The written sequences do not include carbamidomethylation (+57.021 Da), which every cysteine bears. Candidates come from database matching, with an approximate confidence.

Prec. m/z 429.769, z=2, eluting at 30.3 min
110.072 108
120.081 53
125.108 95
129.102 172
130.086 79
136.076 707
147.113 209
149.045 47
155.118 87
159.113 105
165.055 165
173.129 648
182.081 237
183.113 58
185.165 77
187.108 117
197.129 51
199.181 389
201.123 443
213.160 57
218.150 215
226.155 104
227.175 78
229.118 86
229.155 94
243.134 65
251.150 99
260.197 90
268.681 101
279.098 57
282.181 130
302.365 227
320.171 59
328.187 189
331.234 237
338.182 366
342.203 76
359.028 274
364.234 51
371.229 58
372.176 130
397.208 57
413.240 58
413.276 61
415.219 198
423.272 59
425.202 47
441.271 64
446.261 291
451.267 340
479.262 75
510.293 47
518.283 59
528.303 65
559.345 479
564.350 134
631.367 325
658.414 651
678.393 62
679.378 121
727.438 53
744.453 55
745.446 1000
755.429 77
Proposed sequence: LSVIDIAK, 99%
Modified residues: none | Matched intensity: 53% | Cleavages seen: 7 of 7 | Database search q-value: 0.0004
Ion assignments:
129.102  y1-H2O+
130.086  y1-NH3+
147.113  y1+
159.113  int(SV-CO)
173.129  a2+
183.113  b2-H2O+
185.165  int(VI-CO)
187.108  int(SV)
201.123  b2+
213.160  int(VI)
218.150  y2+
229.118  int(ID)
282.181  b3-H2O+
328.187  int(VID)
331.234  y3+
342.203  int(IDI)
413.240  int(IDIA)
413.276  b4+
415.219  int(SVID)
441.271  int(VIDI)
446.261  y4+
510.293  b5-H2O+
528.303  b5+
559.345  y5+
658.414  y6+
727.438  y7-H2O+
745.446  y7+

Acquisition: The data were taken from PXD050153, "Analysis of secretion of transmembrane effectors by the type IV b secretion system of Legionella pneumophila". Derived from Legionella pneumophila. Enzymatic digestion was performed using trypsin. The mass spectrometer used was Q Exactive, with HCD as the fragmentation method.